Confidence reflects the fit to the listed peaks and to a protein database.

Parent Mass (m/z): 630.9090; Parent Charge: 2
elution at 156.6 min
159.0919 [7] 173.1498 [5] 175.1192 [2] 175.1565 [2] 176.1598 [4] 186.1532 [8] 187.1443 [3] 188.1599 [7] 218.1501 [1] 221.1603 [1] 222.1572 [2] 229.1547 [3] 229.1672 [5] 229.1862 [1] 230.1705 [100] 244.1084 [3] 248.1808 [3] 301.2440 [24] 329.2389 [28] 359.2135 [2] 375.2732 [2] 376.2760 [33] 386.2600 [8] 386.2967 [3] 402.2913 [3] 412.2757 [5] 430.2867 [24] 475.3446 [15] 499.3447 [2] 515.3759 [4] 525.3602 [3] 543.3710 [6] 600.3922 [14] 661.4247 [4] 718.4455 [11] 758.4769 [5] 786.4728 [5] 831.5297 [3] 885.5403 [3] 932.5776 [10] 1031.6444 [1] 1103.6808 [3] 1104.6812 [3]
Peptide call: [+229.1629]-VTIGWVK[+229.1629], secure
Error: +2.1 ppm
Intensity explained: 81%
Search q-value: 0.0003
Residues the ladder does not order: none
Ions assigned:
immonium W: 159.09
tag ion: 230.17
int(GW): 244.11
a(1): 301.24
b(1): 329.24
y(1): 376.28
a(2): 402.29
b(2)-H2O: 412.28
b(2): 430.29
y(2): 475.34
a(3): 515.38
b(3)-H2O: 525.36
b(3): 543.37
b(4): 600.39
y(3): 661.42
y(4): 718.45
a(5): 758.48
b(5): 786.47
y(5): 831.53
b(6): 885.54
y(6): 932.58

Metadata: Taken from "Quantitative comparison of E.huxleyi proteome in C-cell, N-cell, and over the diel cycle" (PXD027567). This sample is of Emiliania huxleyi origin. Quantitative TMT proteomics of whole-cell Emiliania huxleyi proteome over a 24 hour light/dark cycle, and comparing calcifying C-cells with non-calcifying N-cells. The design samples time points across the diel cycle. The enzyme used for digestion was trypsin. Mass spectrometer Q Exactive HF, fragmentation HCD.